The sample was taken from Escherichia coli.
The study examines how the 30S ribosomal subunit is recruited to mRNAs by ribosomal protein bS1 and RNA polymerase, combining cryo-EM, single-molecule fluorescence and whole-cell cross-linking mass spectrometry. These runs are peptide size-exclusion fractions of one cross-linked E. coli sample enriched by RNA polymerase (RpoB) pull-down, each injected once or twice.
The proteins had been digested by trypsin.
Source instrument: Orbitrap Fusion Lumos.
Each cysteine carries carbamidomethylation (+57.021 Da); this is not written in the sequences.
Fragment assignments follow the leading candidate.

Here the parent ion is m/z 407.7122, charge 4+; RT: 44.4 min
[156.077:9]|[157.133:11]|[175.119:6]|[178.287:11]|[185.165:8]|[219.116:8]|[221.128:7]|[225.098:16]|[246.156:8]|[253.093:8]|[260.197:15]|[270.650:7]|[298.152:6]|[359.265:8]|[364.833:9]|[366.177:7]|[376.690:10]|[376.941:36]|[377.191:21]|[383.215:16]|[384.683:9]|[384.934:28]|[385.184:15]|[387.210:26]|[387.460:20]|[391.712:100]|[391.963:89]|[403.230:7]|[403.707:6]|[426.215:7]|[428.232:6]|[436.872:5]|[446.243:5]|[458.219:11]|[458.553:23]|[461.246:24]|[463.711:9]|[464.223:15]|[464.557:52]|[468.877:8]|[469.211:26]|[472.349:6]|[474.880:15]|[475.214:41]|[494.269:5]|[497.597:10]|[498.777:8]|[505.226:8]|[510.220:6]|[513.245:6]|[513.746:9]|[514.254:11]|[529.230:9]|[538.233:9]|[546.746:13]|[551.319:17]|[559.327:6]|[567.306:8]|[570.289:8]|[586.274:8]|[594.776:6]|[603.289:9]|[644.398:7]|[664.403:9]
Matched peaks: y2 260.197; y3 359.265; y4 472.349; y6 644.398; y9²⁺ 498.777; y10²⁺ 567.306; y12³⁺ 461.246; y13³⁺ 494.269; a2 219.116; parent-CH4SO⁴⁺ 391.712; parent-CH4SO⁴⁺ 13C 391.963
Top candidate: M[+15.9949]VTFHTNHGDIVIK
Assignment confidence: very likely
Mods: oxidation on M1
Theoretical neutral mass: 1626.8188 Da
Matched intensity: 29%
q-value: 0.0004
Protein's organism: Escherichia coli
Observed mass: 1626.820 Da
Order not shown by the fragments: T3-F4, T6-H8, G9-D10, I13-K14